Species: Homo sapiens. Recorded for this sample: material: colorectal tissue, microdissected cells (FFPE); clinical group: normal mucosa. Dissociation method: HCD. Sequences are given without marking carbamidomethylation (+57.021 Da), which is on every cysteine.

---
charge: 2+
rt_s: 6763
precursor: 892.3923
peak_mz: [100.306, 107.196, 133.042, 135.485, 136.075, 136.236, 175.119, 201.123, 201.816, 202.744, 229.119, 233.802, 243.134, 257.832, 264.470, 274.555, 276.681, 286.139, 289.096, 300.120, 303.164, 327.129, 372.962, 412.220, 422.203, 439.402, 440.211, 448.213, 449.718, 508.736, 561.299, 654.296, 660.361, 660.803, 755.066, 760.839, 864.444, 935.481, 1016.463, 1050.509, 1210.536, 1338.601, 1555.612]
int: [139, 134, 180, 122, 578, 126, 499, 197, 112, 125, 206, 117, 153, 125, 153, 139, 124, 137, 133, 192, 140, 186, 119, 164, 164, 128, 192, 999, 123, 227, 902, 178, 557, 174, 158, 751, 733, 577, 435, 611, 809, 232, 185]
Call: VEGCQCDAGFVLSADR 99%
Chemical formula: C72H114N22O27S2; Theoretical neutral mass: 1782.7665 Da; Protein: IgGFc-binding protein (FCGBP, Q9Y6R7); Organism: Homo sapiens; Residues the ladder does not order: V1-E2, G9-F10, S13-D15
Explained peaks:
175.12 → y1 +R
448.21 → y4 +SAD
561.30 → y5 +L
660.36 → y6 +V
864.44 → y8 +GF
935.48 → y9 +A
1050.51 → y10 +D
1210.54 → y11 +C
1338.60 → y12 +Q
229.12 → b2 +VE
286.14 → b3 +G
660.80 → y12-H2O(2+)
201.12 → a2
289.10 → internal-CQ
133.04 → Imm-C(cam)